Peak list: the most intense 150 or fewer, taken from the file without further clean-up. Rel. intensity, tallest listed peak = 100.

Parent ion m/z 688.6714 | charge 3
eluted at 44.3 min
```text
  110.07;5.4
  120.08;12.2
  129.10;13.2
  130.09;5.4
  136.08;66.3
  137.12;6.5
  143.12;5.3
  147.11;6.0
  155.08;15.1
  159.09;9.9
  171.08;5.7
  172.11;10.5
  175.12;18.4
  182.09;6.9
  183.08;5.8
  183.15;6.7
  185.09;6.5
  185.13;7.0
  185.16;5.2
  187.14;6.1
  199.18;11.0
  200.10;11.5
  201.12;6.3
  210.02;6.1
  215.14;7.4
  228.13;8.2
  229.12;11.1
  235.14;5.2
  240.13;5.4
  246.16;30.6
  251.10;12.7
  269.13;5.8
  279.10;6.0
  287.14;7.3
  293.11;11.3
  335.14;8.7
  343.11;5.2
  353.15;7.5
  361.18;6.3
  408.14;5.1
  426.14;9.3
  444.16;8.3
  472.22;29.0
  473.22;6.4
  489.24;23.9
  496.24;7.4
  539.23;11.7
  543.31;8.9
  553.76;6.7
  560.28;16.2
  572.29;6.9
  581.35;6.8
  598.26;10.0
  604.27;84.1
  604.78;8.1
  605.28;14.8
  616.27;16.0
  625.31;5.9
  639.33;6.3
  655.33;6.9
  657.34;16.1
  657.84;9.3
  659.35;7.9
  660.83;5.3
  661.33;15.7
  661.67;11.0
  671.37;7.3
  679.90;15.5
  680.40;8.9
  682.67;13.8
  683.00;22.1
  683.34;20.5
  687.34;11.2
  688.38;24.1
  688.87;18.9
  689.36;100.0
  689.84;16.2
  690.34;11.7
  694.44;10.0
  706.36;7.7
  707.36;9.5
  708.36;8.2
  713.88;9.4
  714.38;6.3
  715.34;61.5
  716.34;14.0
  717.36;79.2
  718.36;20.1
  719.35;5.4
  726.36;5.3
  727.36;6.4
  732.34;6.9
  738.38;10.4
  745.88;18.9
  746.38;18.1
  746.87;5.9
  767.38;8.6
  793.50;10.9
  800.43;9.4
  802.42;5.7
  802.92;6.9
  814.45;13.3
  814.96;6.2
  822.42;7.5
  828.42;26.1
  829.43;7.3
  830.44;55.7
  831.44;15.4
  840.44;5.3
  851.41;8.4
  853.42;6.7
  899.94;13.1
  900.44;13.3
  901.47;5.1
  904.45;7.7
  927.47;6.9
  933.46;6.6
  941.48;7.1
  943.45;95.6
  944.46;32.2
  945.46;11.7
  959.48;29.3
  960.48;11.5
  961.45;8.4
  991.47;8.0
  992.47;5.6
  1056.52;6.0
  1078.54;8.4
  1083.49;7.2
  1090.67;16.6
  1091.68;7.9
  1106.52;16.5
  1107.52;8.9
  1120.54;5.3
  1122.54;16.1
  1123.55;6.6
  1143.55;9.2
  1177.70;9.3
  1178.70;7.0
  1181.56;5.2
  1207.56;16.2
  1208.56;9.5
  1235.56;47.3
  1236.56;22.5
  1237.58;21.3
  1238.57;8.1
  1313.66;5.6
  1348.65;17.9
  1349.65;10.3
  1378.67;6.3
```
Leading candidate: QAC(+57.02)TLLGISESHQM(+15.99)GIFR
Probability correct: 99%
Lower-ranked matches: none
Elemental formula: C87H142N26O28S2
Calculated monoisotopic mass: 2062.9928 Da
Error: -0.2 ppm
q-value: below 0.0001
Protein: Unconventional myosin-Va (MYO5A, Q9Y4I1)
Residues: 310-327
Neutral mass: 2062.992 Da
Peak labels:
mz,ion
175.12,y1
639.33,y5
767.38,y6
904.45,y7
991.47,y8
496.24,y8++
1207.56,y10
604.27,y10++
660.83,y11++
745.88,y13++
802.42,y14++
200.10,b2
1313.66,y12-CH4SO
713.88,y13-CH4SO++
959.48,y17-H2O++
182.09,b2-H2O
183.08,b2-NH3
343.11,b3-NH3
444.16,b4-NH3
726.36,b7-H2O
840.44,b8-NH3
927.47,b9-NH3
1056.52,b10-NH3
1143.55,b11-NH3
172.11,a2
682.67,precursor-H2O+++
683.00,precursor-NH3+++
110.07,imm. H
120.08,imm. F
683.34,precursor-NH3+++ isotope
714.38,y13-CH4SO++ isotope
746.38,y13++ isotope
746.87,y13++ 2nd isotope
802.92,y14++ isotope
992.47,y8 isotope
1208.56,y10 isotope

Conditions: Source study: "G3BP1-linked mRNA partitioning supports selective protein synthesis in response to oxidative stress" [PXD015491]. Species: Homo sapiens. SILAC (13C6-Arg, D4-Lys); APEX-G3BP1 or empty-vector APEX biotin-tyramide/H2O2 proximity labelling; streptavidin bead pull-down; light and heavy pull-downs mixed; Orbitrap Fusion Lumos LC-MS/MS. The sample: strain: PC-3; material: cells; extract: streptavidin pull-down of APEX-biotinylated proteins; silac mix: light empty-vector APEX control and heavy APEX-G3BP1. Protease: trypsin. Mass spectrometer Orbitrap Fusion Lumos, fragmentation HCD.